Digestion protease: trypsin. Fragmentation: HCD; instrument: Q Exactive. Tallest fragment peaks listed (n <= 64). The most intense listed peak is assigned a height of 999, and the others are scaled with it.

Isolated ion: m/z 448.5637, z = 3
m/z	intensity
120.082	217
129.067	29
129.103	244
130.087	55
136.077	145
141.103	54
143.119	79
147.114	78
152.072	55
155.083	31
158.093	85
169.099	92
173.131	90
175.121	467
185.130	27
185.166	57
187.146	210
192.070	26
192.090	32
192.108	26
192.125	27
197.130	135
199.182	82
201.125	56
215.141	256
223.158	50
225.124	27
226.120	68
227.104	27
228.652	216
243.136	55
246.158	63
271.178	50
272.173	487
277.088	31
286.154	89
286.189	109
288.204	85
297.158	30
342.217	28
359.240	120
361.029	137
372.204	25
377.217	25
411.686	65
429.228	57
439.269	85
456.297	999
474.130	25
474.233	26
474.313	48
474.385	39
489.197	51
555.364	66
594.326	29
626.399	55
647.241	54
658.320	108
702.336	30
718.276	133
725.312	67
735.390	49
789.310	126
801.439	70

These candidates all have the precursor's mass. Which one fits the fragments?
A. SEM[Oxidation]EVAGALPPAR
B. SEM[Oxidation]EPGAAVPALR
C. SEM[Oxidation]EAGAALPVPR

B, which is SEM[Oxidation]EPGAAVPALR.

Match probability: 98%
Annotated peaks: 175.121: y(1), 288.204: y(2), 359.240: y(3), 456.297: y(4), 228.652: y(4)++, 555.364: y(5), 626.399: y(6), 647.241: b(6), 718.276: b(7), 789.310: b(8), 158.093: y(1)-NH3, 271.178: y(2)-NH3, 342.217: y(3)-NH3, 439.269: y(4)-NH3, 725.312: b(8)-CH4SO, 226.120: internal PGA, 297.158: internal PGAA